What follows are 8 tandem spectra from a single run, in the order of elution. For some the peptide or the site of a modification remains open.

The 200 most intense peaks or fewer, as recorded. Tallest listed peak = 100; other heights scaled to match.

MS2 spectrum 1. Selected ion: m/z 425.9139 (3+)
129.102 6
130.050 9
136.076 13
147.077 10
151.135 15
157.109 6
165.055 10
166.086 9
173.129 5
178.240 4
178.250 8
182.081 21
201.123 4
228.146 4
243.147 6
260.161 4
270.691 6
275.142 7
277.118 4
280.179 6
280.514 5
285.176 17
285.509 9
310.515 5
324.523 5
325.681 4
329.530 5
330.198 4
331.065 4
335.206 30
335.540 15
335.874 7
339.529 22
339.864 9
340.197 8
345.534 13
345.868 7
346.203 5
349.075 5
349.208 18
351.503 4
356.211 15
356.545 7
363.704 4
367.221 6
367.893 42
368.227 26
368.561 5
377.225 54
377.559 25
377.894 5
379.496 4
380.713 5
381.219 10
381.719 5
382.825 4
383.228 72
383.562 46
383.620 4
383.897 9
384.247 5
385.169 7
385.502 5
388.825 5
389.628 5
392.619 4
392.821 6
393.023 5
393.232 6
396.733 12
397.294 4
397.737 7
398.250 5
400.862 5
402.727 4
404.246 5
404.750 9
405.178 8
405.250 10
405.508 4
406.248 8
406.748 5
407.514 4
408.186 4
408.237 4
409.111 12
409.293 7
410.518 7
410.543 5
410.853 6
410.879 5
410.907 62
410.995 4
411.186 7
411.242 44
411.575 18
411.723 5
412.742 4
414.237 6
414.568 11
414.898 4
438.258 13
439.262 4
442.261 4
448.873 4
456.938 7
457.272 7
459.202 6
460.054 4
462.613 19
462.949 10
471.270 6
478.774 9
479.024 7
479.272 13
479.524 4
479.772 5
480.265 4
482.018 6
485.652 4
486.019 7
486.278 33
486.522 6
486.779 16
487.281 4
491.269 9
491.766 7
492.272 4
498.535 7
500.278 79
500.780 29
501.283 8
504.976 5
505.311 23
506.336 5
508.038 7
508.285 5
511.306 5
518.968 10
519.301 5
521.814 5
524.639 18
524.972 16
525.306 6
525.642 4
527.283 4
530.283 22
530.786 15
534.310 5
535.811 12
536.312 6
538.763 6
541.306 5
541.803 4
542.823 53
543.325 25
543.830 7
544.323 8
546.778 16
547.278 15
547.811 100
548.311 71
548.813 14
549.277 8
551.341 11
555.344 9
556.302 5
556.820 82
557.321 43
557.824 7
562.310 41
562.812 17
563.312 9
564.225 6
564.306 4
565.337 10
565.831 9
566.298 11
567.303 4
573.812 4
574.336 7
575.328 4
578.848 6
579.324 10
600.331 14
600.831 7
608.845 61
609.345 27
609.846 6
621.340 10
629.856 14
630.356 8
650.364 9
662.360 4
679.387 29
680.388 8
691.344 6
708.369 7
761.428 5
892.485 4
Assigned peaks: 130.050 y1-NH3, 136.076 Y immonium, 147.077 y1, 157.109 b2²⁺, 228.146 b4²⁺, 260.161 y2, 349.208 b6²⁺, 367.221 b3-NH3, 384.247 b3, 438.258 b4-NH3, 439.262 b4-NH3 isotope, 500.278 b8-NH3²⁺, 500.780 b8-NH3²⁺ isotope, 501.283 b8-NH3²⁺ 2nd isotope, 551.341 b5-NH3, 556.820 b9-NH3²⁺, 557.321 b9-NH3²⁺ isotope, 557.824 b9-NH3²⁺ 2nd isotope, 565.337 b9²⁺, 579.324 y4, 691.344 y5-NH3, 708.369 y5, 892.485 y7
Possible peptides:
* RRAALERYLQ [secure]

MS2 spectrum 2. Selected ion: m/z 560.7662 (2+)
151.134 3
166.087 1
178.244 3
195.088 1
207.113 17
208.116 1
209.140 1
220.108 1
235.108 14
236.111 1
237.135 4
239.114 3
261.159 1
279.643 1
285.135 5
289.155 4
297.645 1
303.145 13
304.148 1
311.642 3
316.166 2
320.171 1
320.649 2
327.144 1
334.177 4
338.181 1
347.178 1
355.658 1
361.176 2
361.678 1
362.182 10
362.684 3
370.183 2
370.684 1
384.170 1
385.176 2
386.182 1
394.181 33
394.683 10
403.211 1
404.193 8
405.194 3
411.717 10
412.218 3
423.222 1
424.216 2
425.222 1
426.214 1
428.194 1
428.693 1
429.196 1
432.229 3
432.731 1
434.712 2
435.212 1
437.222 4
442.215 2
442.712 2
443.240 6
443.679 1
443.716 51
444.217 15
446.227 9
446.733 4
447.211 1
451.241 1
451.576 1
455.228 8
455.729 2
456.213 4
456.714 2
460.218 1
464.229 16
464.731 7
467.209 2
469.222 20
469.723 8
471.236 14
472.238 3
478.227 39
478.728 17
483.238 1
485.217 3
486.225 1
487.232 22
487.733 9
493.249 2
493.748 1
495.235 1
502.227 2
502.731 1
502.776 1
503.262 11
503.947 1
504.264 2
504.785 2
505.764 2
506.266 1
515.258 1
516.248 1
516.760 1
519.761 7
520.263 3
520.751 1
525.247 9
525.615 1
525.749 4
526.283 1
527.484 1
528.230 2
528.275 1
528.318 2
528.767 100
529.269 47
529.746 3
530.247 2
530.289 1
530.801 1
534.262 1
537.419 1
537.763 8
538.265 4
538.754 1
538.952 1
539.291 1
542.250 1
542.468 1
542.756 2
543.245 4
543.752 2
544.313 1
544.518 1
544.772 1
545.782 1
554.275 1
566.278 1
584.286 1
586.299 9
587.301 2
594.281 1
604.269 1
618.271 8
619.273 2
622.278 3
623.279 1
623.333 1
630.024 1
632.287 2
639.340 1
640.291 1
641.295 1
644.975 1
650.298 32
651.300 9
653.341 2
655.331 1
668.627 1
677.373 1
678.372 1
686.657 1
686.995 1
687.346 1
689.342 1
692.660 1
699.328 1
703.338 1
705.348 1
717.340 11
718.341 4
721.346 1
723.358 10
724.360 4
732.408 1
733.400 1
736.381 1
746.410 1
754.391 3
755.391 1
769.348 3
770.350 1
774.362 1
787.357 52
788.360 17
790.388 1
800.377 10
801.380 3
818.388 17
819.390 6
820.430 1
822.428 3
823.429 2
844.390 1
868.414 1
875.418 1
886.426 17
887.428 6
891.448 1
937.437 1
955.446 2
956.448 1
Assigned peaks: 166.087 y1, 207.113 a2, 208.116 a2 isotope, 209.140 int. VH-CO, 235.108 b2, 236.111 b2 isotope, 237.135 int. VH, 239.114 int. TH, 285.135 y2-H2O, 303.145 y2, 304.148 y2 isotope, 316.166 b3-H2O, 320.171 int. VTH-H2O, 334.177 b3, 338.181 int. VTH, 362.182 y6-CH4SO²⁺, 362.684 y6-CH4SO²⁺ isotope, 384.170 int. VHM(+15.99), 385.176 y6-H2O²⁺, 386.182 y3-H2O, 394.181 y6²⁺, 394.683 y6²⁺ isotope, 404.193 y3, 405.194 y3 isotope, 411.717 y7-CH4SO²⁺, 412.218 y7-CH4SO²⁺ isotope, 434.712 y7-H2O²⁺, 435.212 y7-H2O²⁺ isotope, 443.240 a4, 443.716 y7²⁺, 444.217 y7²⁺ isotope, 469.222 b8-H2O²⁺, 469.723 b8-H2O²⁺ isotope, 471.236 b4, 472.238 b4 isotope, 478.227 b8²⁺, 478.728 b8²⁺ isotope, 483.238 int. VHM(+15.99)V, 485.217 int. HM(+15.99)VT, 493.249 y8-CH4SO²⁺, 493.748 y8-CH4SO²⁺ isotope, 503.262 y4, 504.264 y4 isotope, 516.248 y8-H2O²⁺, 525.247 y8²⁺, 525.749 y8²⁺ isotope, 528.767 precursor-CH4SO²⁺, 529.269 precursor-CH4SO²⁺ isotope, 554.275 b5-CH4SO, 586.299 y5-CH4SO, 587.301 y5-CH4SO isotope, 618.271 b5, 619.273 b5 isotope, 632.287 y5-H2O, 650.298 y5, 651.300 y5 isotope, 653.341 b6-CH4SO, 689.342 a6, 699.328 b6-H2O, 717.340 b6, 718.341 b6 isotope, 723.358 y6-CH4SO, 724.360 y6-CH4SO isotope, 754.391 b7-CH4SO, 755.391 b7-CH4SO isotope, 769.348 y6-H2O, 770.350 y6-H2O isotope, 787.357 y6, 788.360 y6 isotope, 790.388 a7, 800.377 b7-H2O, 801.380 b7-H2O isotope, 818.388 b7, 819.390 b7 isotope, 822.428 y7-CH4SO, 823.429 y7-CH4SO isotope, 868.414 y7-H2O, 886.426 y7, 887.428 y7 isotope, 891.448 b8-CH4SO, 937.437 b8-H2O, 955.446 b8, 956.448 b8 isotope
Possible peptides:
* AYVHM(+15.99)VTHF [secure]

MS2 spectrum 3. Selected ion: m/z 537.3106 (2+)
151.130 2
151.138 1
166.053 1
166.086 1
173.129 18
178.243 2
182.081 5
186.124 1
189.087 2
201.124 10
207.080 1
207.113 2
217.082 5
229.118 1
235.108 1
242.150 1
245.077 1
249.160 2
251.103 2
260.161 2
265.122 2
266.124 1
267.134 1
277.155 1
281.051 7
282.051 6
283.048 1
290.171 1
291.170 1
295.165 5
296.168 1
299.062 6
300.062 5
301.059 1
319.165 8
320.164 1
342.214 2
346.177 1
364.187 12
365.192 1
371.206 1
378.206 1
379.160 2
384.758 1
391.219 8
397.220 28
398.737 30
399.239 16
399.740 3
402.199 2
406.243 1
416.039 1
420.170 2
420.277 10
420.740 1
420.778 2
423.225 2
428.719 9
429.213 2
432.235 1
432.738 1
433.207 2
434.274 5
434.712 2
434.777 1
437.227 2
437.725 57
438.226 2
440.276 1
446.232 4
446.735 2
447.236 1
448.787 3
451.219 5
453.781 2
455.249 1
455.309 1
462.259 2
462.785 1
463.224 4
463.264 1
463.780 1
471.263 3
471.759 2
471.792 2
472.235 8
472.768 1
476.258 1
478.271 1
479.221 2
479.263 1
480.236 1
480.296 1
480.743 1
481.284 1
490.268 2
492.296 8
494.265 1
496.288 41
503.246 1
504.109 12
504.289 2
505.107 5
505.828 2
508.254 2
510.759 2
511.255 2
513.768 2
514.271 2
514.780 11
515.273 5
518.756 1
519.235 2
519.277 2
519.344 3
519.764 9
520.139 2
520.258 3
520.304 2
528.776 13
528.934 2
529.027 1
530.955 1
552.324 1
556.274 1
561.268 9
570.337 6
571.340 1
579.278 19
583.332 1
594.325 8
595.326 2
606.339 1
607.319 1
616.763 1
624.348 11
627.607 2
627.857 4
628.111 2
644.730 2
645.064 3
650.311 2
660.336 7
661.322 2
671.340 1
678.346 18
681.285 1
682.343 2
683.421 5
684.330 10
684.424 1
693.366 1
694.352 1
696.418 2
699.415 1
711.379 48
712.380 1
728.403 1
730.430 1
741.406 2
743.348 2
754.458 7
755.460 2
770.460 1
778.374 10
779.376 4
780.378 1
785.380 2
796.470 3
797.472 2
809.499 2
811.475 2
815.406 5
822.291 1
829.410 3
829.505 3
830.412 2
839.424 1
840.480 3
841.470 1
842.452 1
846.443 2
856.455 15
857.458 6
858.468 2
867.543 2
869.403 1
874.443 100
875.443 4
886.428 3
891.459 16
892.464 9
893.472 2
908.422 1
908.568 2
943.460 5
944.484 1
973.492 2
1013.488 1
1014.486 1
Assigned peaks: 207.080 y2, 320.164 y3, 342.214 b6²⁺, 434.274 b8²⁺, 434.777 b8²⁺ isotope, 453.781 b9-H2O²⁺, 455.309 b4, 462.785 b9²⁺, 504.289 y5, 552.324 b5-H2O, 570.337 b5, 571.340 b5 isotope, 683.421 b6, 684.424 b6 isotope, 754.458 b7, 755.460 b7 isotope, 867.543 b8
Possible peptides:
* GRLKDIALGM [probable]
Another precursor seems to contribute: SLYSQVHQI (2+, m/z 537.78): 201.124 b2, 260.161 y2, 364.187 b3, 397.220 y3, 451.219 b4, 496.288 y4, 579.278 b5, 624.348 y5, 678.346 b6, 711.379 y6, 815.406 b7, 874.443 y7, 943.460 b8

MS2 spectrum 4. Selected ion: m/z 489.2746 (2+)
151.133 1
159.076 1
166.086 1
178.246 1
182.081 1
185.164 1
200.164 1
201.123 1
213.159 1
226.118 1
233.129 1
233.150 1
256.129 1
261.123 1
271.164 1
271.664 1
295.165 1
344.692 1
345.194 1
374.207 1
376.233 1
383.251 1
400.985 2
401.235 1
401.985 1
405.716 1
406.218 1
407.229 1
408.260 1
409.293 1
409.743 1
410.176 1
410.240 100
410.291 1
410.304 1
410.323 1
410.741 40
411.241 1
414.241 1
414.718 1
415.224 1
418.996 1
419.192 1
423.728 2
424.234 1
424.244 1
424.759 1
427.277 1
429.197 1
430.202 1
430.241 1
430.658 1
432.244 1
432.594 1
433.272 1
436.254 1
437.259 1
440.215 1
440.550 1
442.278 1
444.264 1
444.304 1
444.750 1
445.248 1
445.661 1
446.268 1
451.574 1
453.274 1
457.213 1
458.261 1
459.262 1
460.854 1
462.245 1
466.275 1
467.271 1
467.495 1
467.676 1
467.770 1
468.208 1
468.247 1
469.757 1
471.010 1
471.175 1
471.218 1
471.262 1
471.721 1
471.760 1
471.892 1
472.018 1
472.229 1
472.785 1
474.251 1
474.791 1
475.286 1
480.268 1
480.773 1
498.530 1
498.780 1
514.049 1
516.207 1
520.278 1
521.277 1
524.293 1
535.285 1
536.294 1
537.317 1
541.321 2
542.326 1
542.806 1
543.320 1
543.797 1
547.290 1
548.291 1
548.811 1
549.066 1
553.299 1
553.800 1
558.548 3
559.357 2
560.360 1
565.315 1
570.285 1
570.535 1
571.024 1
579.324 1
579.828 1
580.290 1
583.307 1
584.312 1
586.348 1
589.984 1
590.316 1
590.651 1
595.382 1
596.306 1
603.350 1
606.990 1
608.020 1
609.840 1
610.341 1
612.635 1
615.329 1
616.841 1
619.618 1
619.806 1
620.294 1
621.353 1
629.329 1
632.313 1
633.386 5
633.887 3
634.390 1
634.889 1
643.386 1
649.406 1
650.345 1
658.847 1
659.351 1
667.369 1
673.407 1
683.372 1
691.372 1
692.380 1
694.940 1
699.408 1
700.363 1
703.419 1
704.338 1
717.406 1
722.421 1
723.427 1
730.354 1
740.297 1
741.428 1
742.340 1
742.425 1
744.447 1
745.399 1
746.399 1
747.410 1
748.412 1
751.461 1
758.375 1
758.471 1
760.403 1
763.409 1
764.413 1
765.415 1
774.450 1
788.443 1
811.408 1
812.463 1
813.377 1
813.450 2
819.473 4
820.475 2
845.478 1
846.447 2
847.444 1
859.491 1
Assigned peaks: 159.076 b2, 233.129 int. PY-CO, 233.150 y2, 256.129 b3, 261.123 int. PY, 401.235 y7-H2O²⁺, 410.240 y7²⁺, 414.718 b8-H2O²⁺, 419.192 b4, 423.728 b8²⁺, 480.268 precursor-H2O²⁺, 480.773 precursor-H2O²⁺ isotope, 559.357 y5, 560.360 y5 isotope, 632.313 b6, 717.406 a7, 722.421 y6, 723.427 y6 isotope, 745.399 b7, 746.399 b7 isotope, 819.473 y7, 820.475 y7 isotope, 846.447 b8, 847.444 b8 isotope
Possible peptides:
* SAPYGRITL [secure]

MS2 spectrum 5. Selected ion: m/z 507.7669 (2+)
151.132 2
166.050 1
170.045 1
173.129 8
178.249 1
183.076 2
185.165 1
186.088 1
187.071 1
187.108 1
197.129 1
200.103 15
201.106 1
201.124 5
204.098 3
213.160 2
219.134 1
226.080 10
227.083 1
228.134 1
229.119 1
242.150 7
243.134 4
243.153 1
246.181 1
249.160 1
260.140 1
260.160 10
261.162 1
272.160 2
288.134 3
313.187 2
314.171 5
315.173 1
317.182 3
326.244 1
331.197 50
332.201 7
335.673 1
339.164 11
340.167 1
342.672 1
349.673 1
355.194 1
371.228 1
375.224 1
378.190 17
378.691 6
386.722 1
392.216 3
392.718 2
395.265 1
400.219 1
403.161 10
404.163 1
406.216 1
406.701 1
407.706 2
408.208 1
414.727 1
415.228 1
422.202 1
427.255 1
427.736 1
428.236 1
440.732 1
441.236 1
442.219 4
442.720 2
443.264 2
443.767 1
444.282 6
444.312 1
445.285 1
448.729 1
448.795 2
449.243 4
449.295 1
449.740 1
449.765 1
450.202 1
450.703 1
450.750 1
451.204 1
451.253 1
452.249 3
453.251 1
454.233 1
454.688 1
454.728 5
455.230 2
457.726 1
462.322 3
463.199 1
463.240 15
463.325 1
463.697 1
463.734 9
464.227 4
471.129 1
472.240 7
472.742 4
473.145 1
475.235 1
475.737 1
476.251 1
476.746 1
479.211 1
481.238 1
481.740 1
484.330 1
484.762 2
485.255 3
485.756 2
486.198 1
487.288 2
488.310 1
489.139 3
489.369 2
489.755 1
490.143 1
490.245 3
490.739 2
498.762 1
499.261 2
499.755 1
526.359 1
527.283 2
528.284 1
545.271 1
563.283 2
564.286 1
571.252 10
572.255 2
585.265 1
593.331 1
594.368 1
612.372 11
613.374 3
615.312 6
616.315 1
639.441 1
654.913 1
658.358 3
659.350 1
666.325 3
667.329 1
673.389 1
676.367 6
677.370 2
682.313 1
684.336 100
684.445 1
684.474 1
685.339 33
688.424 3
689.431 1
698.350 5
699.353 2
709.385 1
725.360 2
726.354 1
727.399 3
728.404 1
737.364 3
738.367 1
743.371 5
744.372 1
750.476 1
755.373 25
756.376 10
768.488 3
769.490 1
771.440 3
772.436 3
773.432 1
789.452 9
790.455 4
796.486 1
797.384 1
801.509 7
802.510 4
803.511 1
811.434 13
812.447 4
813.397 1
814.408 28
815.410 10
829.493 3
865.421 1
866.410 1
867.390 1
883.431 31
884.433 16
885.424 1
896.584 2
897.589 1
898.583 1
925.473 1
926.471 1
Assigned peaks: 200.103 int. AQ, 201.106 int. AQ isotope, 242.150 y2-H2O, 243.134 y2-NH3, 243.153 y2-H2O isotope, 260.140 a2, 260.160 y2, 261.162 y2 isotope, 288.134 b2, 313.187 y3-H2O, 314.171 y3-NH3, 315.173 y3-NH3 isotope, 331.197 y3, 332.201 y3 isotope, 403.161 b3, 404.163 b3 isotope, 427.255 y4-NH3, 444.282 y4, 445.285 y4 isotope, 498.762 precursor-H2O²⁺, 571.252 b5, 572.255 b5 isotope, 612.372 y6, 613.374 y6 isotope, 666.325 b6-H2O, 667.329 b6-H2O isotope, 684.336 b6, 685.339 b6 isotope, 709.385 y7-H2O, 727.399 y7, 728.404 y7 isotope, 737.364 b7-H2O, 738.367 b7-H2O isotope, 755.373 b7, 756.376 b7 isotope, 865.421 b8-H2O, 866.410 b8-NH3, 883.431 b8, 884.433 b8 isotope
Possible peptides:
* TWDPALAQI [secure]

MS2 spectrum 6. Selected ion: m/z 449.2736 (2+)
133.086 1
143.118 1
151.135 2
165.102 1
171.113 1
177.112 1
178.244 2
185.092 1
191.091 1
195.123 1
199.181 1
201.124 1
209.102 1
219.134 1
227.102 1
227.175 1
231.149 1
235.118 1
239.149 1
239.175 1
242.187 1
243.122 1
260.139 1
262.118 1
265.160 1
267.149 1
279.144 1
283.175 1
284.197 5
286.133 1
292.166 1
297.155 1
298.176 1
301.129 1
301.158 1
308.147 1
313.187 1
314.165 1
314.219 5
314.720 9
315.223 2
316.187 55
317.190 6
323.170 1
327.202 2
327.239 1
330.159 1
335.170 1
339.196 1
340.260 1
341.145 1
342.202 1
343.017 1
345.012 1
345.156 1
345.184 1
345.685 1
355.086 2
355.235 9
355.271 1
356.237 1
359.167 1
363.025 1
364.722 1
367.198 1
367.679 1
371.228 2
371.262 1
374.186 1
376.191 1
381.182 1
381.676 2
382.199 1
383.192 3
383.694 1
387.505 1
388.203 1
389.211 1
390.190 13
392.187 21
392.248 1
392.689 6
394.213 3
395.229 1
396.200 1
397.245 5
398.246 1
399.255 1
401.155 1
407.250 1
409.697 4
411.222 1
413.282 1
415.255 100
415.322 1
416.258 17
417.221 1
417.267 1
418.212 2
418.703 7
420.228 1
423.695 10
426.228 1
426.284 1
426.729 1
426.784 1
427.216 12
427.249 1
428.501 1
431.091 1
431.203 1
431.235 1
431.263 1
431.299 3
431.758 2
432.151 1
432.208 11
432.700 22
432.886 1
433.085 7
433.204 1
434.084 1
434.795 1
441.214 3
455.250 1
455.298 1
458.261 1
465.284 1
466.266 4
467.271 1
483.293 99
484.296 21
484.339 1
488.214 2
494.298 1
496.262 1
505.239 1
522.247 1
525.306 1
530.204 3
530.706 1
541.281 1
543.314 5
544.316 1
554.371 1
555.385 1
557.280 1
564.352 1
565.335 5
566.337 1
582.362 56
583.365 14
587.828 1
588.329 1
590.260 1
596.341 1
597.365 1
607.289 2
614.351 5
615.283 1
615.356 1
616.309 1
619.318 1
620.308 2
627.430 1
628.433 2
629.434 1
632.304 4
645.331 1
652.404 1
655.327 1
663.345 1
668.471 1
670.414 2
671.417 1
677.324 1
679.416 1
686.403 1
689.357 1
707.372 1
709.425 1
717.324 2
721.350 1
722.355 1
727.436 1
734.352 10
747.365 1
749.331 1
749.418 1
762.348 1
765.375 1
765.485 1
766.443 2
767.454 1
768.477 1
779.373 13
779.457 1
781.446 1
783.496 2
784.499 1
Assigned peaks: 143.118 a2, 171.113 b2, 185.092 int. PS, 199.181 int. LL-CO, 201.124 y2-H2O, 219.134 y2, 227.175 int. LL, 284.197 b3, 298.176 y3-H2O, 313.187 int. LAQ, 316.187 y3, 317.190 y3 isotope, 327.239 a4, 355.235 b4, 356.237 b4 isotope, 397.245 y4-H2O, 398.246 y4-H2O isotope, 415.255 y4, 416.258 y4 isotope, 455.298 a5, 465.284 b5-H2O, 466.266 b5-NH3, 467.271 b5-NH3 isotope, 483.293 b5, 484.296 b5 isotope, 525.306 y5-H2O, 543.314 y5, 544.316 y5 isotope, 564.352 b6-H2O, 565.335 b6-NH3, 566.337 b6-NH3 isotope, 582.362 b6, 583.365 b6 isotope, 596.341 y6-H2O, 614.351 y6, 615.356 y6 isotope, 679.416 b7, 709.425 y7-H2O, 727.436 y7, 749.418 b8-NH3, 766.443 b8, 767.454 b8 isotope
Possible peptides:
* GLLAQVPSL [secure]

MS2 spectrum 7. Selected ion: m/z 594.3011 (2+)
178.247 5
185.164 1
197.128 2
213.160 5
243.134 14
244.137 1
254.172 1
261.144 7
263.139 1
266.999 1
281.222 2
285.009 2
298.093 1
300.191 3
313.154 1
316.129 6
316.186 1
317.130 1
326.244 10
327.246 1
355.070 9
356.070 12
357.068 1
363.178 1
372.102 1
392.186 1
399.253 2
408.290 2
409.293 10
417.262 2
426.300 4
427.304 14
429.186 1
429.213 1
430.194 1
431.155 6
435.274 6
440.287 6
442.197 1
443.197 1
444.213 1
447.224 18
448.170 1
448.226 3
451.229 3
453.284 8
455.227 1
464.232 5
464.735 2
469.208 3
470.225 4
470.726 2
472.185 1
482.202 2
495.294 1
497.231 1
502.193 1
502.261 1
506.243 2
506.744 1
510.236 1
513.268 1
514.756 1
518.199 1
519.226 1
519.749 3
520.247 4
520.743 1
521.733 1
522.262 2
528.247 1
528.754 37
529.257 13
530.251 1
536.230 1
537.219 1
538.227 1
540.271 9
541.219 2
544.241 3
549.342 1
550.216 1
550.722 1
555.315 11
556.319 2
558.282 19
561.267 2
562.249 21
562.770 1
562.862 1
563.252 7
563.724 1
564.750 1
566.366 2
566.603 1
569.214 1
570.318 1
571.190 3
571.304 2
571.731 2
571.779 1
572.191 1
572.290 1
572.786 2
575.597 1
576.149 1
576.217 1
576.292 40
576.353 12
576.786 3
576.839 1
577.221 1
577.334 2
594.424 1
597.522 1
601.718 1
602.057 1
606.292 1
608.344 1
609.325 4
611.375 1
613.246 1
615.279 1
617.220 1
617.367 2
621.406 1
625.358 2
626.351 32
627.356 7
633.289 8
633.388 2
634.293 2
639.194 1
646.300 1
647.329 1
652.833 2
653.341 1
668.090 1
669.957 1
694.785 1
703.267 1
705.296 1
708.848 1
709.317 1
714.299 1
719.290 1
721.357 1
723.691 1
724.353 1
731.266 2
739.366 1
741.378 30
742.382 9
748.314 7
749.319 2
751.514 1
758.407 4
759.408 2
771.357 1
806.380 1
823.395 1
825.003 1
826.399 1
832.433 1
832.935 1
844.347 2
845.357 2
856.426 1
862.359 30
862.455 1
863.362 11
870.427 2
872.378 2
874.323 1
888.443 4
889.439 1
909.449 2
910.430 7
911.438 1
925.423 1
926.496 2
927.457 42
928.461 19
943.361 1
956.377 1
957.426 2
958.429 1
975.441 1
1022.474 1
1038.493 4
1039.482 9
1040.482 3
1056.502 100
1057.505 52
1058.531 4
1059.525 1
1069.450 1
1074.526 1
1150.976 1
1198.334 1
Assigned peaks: 185.164 a2, 213.160 b2, 243.134 y2-H2O, 244.137 y2-H2O isotope, 261.144 y2, 316.129 int. WE, 317.130 int. WE isotope, 326.244 b3, 327.246 b3 isotope, 429.213 y3-H2O, 431.155 int. DWE, 440.287 b4, 447.224 y3, 448.226 y3 isotope, 502.193 int. ADWE, 544.241 y4-H2O, 555.315 b5, 556.319 b5 isotope, 562.249 y4, 563.252 y4 isotope, 608.344 b6-H2O, 609.325 b6-NH3, 615.279 y5-H2O, 626.351 b6, 627.356 b6 isotope, 633.289 y5, 634.293 y5 isotope, 724.353 b7-NH3, 741.378 b7, 742.382 b7 isotope, 748.314 y6, 749.319 y6 isotope, 844.347 y7-H2O, 845.357 y7-H2O isotope, 862.359 y7, 863.362 y7 isotope, 909.449 b8-H2O, 910.430 b8-NH3, 911.438 b8-NH3 isotope, 927.457 b8, 928.461 b8 isotope, 957.426 y8-H2O, 958.429 y8-H2O isotope, 975.441 y8, 1038.493 b9-H2O, 1039.482 b9-NH3, 1040.482 b9-NH3 isotope, 1056.502 b9, 1057.505 b9 isotope
Possible peptides:
* VLINDADWEL [secure]

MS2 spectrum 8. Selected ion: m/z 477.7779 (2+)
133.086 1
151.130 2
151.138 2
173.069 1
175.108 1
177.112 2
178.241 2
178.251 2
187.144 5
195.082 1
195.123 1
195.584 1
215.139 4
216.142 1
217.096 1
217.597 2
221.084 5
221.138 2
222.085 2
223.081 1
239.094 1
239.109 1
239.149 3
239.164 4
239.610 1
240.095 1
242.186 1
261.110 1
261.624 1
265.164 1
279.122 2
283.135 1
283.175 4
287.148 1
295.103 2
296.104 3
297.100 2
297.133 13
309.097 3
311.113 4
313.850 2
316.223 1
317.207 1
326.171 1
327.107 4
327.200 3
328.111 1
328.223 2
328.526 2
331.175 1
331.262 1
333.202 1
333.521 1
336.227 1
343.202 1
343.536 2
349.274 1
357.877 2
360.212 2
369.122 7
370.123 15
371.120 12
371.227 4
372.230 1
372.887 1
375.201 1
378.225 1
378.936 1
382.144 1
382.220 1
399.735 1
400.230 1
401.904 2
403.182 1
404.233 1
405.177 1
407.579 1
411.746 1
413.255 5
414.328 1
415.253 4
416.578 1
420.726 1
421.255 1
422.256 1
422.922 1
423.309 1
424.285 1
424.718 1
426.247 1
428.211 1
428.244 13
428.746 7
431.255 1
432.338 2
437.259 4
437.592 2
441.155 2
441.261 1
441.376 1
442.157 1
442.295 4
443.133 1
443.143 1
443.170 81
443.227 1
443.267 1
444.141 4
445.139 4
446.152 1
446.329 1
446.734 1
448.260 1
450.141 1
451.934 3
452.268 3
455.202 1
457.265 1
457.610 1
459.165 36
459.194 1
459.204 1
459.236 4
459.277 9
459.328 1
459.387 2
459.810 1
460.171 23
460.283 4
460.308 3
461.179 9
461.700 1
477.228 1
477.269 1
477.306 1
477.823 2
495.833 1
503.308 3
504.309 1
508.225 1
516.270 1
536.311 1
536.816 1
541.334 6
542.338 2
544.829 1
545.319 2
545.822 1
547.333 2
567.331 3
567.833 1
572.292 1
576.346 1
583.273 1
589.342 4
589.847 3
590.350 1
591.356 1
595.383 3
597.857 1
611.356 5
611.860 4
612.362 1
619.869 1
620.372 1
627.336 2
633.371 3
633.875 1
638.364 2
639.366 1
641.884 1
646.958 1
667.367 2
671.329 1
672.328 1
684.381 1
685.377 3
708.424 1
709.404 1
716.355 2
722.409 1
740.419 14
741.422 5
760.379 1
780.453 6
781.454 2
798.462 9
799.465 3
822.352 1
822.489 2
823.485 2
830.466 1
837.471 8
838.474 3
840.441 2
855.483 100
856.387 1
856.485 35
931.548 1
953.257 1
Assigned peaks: 187.144 a2, 215.139 b2, 216.142 b2 isotope, 328.223 b3, 415.253 y4, 627.336 b6, 722.409 b7-H2O, 740.419 b7, 741.422 b7 isotope, 837.471 b8, 838.474 b8 isotope
Possible peptides:
* TLIPDSLPV [favoured]

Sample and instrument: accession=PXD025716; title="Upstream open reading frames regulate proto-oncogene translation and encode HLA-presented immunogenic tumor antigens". The biological material was derived from Homo sapiens. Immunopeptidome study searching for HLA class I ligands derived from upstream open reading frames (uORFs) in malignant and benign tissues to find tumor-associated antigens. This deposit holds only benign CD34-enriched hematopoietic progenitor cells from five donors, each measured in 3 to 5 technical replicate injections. HLA class I immunoaffinity purification with pan-HLA antibody W6/32 from CD34-enriched progenitor cells; peptides separated on 25 cm PepMap nano-LC column, 90 min gradient, Orbitrap Fusion Lumos, data-dependent top-speed CID, m/z 400–650. Conditions of this sample: material: CD34-enriched hematopoietic progenitor cells from mobilized blood; clinical group: benign (no hematological malignancy); extract: HLA class I peptides (W6/32 immunoaffinity); method: nano-LC-MS/MS, Orbitrap Fusion Lumos, CID, positive. The workflow contained no protease digestion step. Tandem mass spectra were obtained by CID.